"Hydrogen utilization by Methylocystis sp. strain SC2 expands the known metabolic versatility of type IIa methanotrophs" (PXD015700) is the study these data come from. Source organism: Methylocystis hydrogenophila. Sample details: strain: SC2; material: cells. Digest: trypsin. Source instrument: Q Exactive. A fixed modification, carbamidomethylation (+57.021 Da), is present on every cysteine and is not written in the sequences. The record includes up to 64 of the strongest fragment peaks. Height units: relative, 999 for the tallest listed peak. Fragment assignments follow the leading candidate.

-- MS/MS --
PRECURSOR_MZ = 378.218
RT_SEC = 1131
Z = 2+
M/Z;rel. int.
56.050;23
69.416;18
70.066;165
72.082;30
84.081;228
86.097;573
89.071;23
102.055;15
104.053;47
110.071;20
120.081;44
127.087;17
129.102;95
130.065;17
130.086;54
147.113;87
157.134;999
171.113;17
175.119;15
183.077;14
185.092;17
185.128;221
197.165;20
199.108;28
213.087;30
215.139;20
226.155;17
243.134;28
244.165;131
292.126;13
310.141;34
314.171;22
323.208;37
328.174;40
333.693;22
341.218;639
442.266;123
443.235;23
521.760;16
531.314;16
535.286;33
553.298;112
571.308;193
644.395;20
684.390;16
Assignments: y1 147.113 | y2 244.165 | y3 341.218 | y4 442.266 | y5 571.308 | b2 185.128 | b3 314.171 | y1-H2O 129.102 | y1-NH3 130.086 | y2-H2O 226.155 | y3-H2O 323.208 | y5-H2O 553.298 | a2 157.134 | int(TP-CO) 171.113 | int(TP) 199.108 | Imm-P 70.066 | Imm-K-NH3 84.081 | Imm-L/I 86.097 | Imm-E 102.055
Rank 1: IAETPPK (confidence 98%)
Modifications: none; Theoretical neutral mass: 754.4225 Da; Matched intensity: 86%; Neutral mass: 754.421 Da; Order taken from the database: I1-A2